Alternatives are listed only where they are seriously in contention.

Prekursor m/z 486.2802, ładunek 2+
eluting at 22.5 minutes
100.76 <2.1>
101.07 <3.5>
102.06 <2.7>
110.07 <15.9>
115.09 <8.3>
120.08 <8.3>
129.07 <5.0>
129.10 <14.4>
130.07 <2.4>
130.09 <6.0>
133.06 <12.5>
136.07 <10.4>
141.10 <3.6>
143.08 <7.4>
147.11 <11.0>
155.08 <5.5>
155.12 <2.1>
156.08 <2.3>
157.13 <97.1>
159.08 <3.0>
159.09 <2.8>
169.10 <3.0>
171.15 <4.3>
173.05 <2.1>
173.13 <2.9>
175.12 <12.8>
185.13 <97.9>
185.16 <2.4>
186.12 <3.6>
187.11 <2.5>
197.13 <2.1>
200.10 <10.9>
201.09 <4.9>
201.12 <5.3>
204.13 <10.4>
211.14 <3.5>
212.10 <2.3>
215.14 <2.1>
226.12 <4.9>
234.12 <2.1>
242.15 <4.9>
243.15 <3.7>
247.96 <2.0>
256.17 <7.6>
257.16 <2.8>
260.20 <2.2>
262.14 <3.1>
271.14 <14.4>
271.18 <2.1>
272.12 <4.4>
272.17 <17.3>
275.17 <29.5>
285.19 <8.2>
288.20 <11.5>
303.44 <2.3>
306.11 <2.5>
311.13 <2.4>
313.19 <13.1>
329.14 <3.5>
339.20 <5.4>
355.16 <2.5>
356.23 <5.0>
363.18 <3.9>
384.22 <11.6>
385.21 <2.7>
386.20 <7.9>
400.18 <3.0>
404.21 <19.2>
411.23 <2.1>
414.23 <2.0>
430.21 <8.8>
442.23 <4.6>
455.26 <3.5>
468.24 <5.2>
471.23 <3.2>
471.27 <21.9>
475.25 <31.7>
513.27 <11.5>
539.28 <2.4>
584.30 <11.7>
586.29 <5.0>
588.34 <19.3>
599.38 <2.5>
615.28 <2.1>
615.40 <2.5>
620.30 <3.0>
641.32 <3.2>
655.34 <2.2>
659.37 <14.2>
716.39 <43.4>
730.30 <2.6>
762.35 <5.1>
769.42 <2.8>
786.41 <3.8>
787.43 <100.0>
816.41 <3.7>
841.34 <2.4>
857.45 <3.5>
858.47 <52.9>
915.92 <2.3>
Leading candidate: IAAGALAEAGK
Confidence: confident, 99%
Not ruled out: none close
Modifications: none; Chemical formula: C42H74N12O14; Mass error: +1.1 ppm; Explained intensity: 69%; Taxon: Mycobacterium tuberculosis; Order not shown by the fragments: none
Marked peaks: 101.07: int AG-CO, 102.06: imm(E), 115.09: int AA-CO, 129.07: int AG, 129.10: y(1)-H2O, 130.09: y(1)-NH3, 143.08: int AA, 147.11: y(1), 157.13: a(2), 185.13: b(2), 186.12: y(2)-H2O, 187.11: y(2)-NH3, 200.10: int AAG, 201.09: int AE, 204.13: y(2), 242.15: int GAL, 256.17: b(3), 257.16: y(3)-H2O, 271.14: int AAGA, 272.12: int AEA, 275.17: y(3), 285.19: a(4), 313.19: b(4), 329.14: int AEAG, 356.23: a(5), 384.22: b(5), 385.21: int ALAE, 386.20: y(4)-H2O, 404.21: y(4), 475.25: y(5), 588.34: y(6), 659.37: y(7), 716.39: y(8), 769.42: y(9)-H2O, 787.43: y(9), 858.47: y(10)

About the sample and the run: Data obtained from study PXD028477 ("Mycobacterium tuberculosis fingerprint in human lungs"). The study covers Homo sapiens and Mycobacterium tuberculosis H37Rv. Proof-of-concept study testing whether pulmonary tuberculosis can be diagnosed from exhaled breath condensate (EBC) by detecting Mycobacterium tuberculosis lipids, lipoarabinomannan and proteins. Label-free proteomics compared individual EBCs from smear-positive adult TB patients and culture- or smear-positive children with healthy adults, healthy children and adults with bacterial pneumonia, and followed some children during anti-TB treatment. Sample details: material: exhaled breath condensate; extract: total protein, trypsin digest. The sample was digested using trypsin. The measurements were made on Q Exactive HF-X.